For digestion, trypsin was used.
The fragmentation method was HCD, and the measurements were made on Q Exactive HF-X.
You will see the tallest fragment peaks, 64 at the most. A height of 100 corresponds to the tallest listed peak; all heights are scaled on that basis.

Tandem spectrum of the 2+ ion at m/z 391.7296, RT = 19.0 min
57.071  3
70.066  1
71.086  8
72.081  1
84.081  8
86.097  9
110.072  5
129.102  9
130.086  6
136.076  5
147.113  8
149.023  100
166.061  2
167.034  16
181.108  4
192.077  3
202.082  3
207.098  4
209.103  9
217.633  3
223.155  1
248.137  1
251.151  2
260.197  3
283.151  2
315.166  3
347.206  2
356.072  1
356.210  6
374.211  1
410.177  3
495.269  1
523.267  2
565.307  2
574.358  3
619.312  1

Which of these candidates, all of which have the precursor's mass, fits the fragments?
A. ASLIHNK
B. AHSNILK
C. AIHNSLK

B
Ion types: b and y; matched: 2 for A, 7 for B and 4 for C.

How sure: firm, 98%
Annotated peaks: imm. K-NH3 (84.081) | imm. L/I (86.097) | imm. H (110.072) | y1-H2O+ (129.102) | y1-NH3+ (130.086) | y1+ (147.113) | a2+ (181.108) | b2+ (209.103) | y2+ (260.197) | SNI internal (315.166) | y6-H2O++ (347.206) | y6++ (356.210) | b4+ (410.177) | a5+ (495.269) | b5+ (523.267) | y5+ (574.358)